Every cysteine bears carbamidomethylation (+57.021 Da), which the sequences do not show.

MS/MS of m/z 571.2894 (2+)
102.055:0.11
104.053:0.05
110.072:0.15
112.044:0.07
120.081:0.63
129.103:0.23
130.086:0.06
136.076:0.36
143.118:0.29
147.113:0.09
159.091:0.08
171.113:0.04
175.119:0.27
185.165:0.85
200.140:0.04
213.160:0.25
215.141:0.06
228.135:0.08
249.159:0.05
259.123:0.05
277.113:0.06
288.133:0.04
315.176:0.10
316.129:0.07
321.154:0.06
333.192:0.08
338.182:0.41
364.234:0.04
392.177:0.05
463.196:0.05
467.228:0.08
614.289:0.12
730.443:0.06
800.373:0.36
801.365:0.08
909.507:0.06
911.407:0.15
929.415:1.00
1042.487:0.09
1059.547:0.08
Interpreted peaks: 175.119 y1, 338.182 y2, 467.228 y3, 614.289 y4, 800.373 y5, 929.415 y6, 213.160 b2, 321.154 y2-17, 392.177 y5-17^2, 911.407 y6-18, 185.165 a2, 288.133 EW-28 internal, 316.129 EW internal, 463.196 EWF internal, 102.055 imm. E, 120.081 imm. F, 136.076 imm. Y, 159.091 imm. W
Putative peptide: VIEWFEYR (high)
Calculated monoisotopic mass: 1140.5604 Da
Share of listed intensity explained: 72%
Bonds covered: 6 of 7
Protein match: Lipoprotein (TPE_1487, S5ZN13)
Order not shown by the fragments: V1-I2

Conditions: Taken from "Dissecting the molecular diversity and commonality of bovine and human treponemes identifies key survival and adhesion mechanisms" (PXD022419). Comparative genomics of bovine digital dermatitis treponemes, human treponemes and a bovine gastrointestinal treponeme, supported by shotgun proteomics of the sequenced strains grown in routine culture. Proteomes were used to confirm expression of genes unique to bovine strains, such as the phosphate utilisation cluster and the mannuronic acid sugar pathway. Recorded for this sample: organism: Treponema pedis; material: cell pellet. The sample was digested using trypsin. For these measurements the instrument was Q Exactive.